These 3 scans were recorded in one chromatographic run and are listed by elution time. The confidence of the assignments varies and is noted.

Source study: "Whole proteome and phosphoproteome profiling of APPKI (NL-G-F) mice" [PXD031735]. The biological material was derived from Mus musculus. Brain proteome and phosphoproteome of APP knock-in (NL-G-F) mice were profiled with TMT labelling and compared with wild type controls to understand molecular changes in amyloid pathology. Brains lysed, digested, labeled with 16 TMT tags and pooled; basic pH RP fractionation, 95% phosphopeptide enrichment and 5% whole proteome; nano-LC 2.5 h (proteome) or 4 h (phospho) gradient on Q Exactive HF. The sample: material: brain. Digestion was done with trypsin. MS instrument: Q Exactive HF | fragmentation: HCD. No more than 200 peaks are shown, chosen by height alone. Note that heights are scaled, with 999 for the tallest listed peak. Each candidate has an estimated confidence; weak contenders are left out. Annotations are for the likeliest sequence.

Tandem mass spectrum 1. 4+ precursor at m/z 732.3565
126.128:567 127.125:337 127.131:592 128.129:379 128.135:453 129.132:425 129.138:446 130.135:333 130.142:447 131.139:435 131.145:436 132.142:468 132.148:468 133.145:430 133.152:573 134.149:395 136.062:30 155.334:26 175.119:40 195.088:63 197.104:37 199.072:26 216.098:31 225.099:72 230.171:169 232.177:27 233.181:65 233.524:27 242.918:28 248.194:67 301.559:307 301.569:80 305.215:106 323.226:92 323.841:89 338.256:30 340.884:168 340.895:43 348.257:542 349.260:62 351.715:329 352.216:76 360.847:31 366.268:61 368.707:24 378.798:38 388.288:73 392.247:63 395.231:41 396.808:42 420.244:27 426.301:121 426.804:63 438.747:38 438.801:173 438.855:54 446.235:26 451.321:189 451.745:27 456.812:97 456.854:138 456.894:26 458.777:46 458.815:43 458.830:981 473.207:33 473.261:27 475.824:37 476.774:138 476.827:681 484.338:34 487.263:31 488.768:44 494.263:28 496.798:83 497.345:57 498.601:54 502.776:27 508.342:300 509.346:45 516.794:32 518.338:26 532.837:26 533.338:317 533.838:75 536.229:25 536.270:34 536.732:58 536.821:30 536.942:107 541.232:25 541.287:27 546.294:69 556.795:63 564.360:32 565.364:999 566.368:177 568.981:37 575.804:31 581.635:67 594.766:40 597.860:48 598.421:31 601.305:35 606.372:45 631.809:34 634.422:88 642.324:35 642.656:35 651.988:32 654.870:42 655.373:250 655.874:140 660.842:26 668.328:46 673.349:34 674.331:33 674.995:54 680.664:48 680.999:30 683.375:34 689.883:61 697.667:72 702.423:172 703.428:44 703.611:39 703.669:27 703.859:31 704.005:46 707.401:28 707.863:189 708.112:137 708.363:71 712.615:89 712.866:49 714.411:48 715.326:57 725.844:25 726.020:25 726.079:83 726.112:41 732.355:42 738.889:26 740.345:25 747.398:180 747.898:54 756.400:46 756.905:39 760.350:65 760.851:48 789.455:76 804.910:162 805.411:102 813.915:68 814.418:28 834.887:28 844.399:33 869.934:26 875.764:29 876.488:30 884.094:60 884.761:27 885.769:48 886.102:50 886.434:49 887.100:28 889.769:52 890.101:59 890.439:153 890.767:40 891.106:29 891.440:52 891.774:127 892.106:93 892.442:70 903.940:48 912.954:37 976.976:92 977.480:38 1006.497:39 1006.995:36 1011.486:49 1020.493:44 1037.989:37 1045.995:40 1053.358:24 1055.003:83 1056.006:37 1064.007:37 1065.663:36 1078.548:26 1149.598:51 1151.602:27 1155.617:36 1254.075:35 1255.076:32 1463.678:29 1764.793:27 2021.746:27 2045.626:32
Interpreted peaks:
565.364  y3
127.131  tag reporter
133.152  tag reporter
126.128  tag reporter
132.142  tag reporter
132.148  tag reporter
128.135  tag reporter
130.142  tag reporter
129.138  tag reporter
131.145  tag reporter
131.139  tag reporter
133.145  tag reporter
129.132  tag reporter
134.149  tag reporter
128.129  tag reporter
127.125  tag reporter
130.135  tag reporter
351.715  y4 2+
533.338  b4 2+
508.342  y2
655.373  b6 2+
451.321  y1
707.863  precursor-H3PO4 4+
747.398  b8-H3PO4 2+
566.368  y3 M+1
702.423  y4
804.910  b9-H3PO4 2+
655.874  b6 2+ M+1
708.112  precursor-H3PO4 4+ M+1
305.215  whole tag
805.411  b9-H3PO4 2+ M+1
976.976  b12-H3PO4 2+
789.455  y5
352.216  y4 2+ M+1
533.838  b4 2+ M+1
708.363  precursor-H3PO4 4+ M+2
546.294  y8 2+
760.350  y12-H3PO4 2+
689.883  b7-H3PO4 2+
747.898  b8-H3PO4 2+ M+1
760.851  y12-H3PO4 2+ M+1
597.860  b5 2+
668.328  y10 2+
509.346  y2 M+1
1020.493  b13-H3PO4 2+
703.428  y4 M+1
732.355  precursor 4+
395.231  y5 2+
438.747  y6 2+
977.480  b12-H3PO4 2+ M+1
475.824  b3 2+
912.954  b11-H3PO4 2+
1064.007  b14-H3PO4 2+
1065.663  b4
876.488  y6
494.263  y7-NH3 2+
502.776  y7 2+
518.338  b2
725.844  y11 2+
Sequences that fit:
* (+304.21)-GRK(+304.21)DEDS(+79.97)DDESQSSHGGK(+304.21) (near certain, 99%)

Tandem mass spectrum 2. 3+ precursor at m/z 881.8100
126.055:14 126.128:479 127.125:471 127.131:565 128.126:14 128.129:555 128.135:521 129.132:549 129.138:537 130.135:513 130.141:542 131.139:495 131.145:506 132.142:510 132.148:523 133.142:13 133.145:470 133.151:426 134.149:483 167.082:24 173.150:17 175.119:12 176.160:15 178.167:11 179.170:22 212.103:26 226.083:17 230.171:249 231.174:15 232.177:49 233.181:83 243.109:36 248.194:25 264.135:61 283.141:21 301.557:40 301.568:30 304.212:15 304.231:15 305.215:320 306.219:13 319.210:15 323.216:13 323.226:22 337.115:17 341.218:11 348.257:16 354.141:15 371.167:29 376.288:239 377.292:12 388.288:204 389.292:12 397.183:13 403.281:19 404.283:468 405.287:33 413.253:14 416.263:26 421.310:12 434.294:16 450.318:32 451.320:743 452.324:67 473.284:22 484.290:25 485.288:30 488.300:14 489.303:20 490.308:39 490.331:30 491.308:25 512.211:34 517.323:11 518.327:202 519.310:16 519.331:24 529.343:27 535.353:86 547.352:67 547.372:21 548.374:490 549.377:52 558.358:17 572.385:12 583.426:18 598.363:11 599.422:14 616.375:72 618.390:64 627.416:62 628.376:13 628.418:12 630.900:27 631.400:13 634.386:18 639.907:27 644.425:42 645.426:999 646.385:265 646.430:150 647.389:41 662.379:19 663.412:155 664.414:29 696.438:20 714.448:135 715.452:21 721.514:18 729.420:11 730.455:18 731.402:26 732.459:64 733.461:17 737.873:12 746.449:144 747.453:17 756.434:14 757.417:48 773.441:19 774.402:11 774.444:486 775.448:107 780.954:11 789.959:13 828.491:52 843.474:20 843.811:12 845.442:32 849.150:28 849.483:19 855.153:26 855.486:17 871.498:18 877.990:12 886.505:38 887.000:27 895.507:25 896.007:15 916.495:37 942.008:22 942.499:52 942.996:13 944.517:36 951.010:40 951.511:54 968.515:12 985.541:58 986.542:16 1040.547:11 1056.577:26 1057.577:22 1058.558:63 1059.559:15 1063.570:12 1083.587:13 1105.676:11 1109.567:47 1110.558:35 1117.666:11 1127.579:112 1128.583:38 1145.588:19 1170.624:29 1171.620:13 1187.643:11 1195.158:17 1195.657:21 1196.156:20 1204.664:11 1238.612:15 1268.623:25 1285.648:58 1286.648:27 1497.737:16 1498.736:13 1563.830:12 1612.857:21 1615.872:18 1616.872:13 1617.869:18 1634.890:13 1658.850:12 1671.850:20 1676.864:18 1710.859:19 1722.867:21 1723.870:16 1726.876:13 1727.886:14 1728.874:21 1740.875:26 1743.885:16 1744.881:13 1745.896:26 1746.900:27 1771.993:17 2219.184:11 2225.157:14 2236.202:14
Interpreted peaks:
645.426  y3
451.320  y1
127.131  tag reporter
128.129  tag reporter
129.132  tag reporter
130.141  tag reporter
129.138  tag reporter
132.148  tag reporter
128.135  tag reporter
130.135  tag reporter
132.142  tag reporter
131.145  tag reporter
131.139  tag reporter
548.374  y2
774.444  b4
134.149  tag reporter
126.128  tag reporter
127.125  tag reporter
133.145  tag reporter
404.283  b1
133.151  tag reporter
305.215  whole tag
646.385  b3
376.288  a1
518.327  b2
646.430  y3 M+1
746.449  a4
714.448  y4-H3PO4
775.448  b4 M+1
452.324  y1 M+1
547.352  internal K(+304.21)N
618.390  a3
627.416  y3-H2O
985.541  b6
1285.648  b9
951.511  b12-H3PO4 2+ M+1
549.377  y2 M+1
828.491  y5-H3PO4
757.417  b4-NH3
647.389  b3 M+1
951.010  b12-H3PO4 2+
886.505  y11-H3PO4 2+
916.495  b11 2+
944.517  internal PNANDK(+304.21)
243.109  internal NQ
512.211  internal PNAND
405.287  b1 M+1
490.331  a2
371.167  internal NQQ
1170.624  b8
849.150  precursor-H3PO4 3+
1286.648  b9 M+1
887.000  y11-H3PO4 2+ M+1
630.900  y6-H3PO4 2+
212.103  internal PN
1056.577  b7
1268.623  b9-NH3
519.331  b2 M+1
1057.577  b7 M+1
283.141  internal PNA
715.452  y4-H3PO4 M+1
662.379  internal NDK(+304.21)
849.483  precursor-H3PO4 3+ M+1
871.498  b5
747.453  a4 M+1
1771.993  y11-H3PO4
986.542  b6 M+1
434.294  y1-NH3
128.126  tag reporter
756.434  b4-H2O
397.183  internal PNAN
1171.620  b8 M+1
631.400  y6-H3PO4 2+ M+1
306.219  whole tag M+1
628.376  b3-H2O
133.142  tag reporter
323.216  y3 2+
968.515  b6-NH3
377.292  a1 M+1
628.418  y3-H2O M+1
780.954  y9-H3PO4 2+
Sequences that fit:
* (+304.21)-VNQQPNANDK(+304.21)NS(+79.97)PPK(+304.21) (near certain, 99%)

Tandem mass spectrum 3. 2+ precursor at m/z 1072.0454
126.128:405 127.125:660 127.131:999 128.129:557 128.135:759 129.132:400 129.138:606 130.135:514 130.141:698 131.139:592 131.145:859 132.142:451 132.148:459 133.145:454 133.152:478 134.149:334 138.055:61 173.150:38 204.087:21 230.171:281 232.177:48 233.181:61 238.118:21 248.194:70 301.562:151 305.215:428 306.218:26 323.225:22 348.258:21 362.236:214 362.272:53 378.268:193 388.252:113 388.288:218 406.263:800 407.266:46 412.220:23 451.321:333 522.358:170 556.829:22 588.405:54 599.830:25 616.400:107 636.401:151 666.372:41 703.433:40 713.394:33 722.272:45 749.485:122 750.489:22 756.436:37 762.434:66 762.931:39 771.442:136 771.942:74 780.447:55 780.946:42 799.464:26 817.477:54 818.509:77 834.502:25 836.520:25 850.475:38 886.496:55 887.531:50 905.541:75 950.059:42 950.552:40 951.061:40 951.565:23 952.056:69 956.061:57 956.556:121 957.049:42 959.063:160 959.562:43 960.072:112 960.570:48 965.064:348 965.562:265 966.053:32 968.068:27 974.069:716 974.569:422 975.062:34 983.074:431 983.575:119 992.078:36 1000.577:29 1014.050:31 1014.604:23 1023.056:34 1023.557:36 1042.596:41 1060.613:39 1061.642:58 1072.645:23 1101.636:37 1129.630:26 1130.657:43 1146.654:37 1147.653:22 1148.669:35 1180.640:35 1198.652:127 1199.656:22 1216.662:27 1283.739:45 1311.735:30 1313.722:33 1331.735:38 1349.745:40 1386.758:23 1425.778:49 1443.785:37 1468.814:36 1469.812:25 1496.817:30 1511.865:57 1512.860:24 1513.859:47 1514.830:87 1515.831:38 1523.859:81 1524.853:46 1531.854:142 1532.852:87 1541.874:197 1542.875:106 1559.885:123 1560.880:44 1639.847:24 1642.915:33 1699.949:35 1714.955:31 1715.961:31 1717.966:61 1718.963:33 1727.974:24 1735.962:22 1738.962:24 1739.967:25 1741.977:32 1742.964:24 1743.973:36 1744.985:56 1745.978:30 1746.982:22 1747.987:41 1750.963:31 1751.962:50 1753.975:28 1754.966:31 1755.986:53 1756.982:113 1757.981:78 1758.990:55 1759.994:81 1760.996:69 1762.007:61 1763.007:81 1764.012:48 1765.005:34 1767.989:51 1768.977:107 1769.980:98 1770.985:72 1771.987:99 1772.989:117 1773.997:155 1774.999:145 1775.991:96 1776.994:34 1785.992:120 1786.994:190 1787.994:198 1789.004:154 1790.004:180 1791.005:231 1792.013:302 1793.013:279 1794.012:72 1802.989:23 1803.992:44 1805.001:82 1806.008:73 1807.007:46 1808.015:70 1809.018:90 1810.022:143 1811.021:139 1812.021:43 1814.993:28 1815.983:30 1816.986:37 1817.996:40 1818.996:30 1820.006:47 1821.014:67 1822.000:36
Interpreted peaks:
127.131  tag reporter
131.145  tag reporter
406.263  b1
128.135  tag reporter
130.141  tag reporter
127.125  tag reporter
129.138  tag reporter
131.139  tag reporter
128.129  tag reporter
130.135  tag reporter
133.152  tag reporter
132.148  tag reporter
133.145  tag reporter
132.142  tag reporter
305.215  whole tag
126.128  tag reporter
129.132  tag reporter
134.149  tag reporter
451.321  y1
378.268  a1
522.358  y2
636.401  y3
749.485  y4
616.400  b3
818.509  y5-H3PO4
905.541  y6-H3PO4
1061.642  y7-H3PO4
886.496  b6-H3PO4
588.405  a3
817.477  b5
407.266  b1 M+1
1042.596  b7-H3PO4
703.433  b4
1023.557  precursor-H3PO4 2+ M+1
1023.056  precursor-H3PO4 2+
1129.630  b8-H3PO4
306.218  whole tag M+1
799.464  b5-H2O
1639.847  y12-H3PO4
412.220  internal PLSN
750.489  y4 M+1
Sequences that fit:
* (+304.21)-TPLSNS(+79.97)RSS(+79.97)LNAK(+304.21) (toss-up, 60%)
* (+304.21)-T(+79.97)PLSNSRSS(+79.97)LNAK(+304.21) (long shot, 15%)
* (+304.21)-TPLSNS(+79.97)RS(+79.97)SLNAK(+304.21) (long shot, 10%)
* (+304.21)-TPLSNSRS(+79.97)S(+79.97)LNAK(+304.21) (long shot, 5%)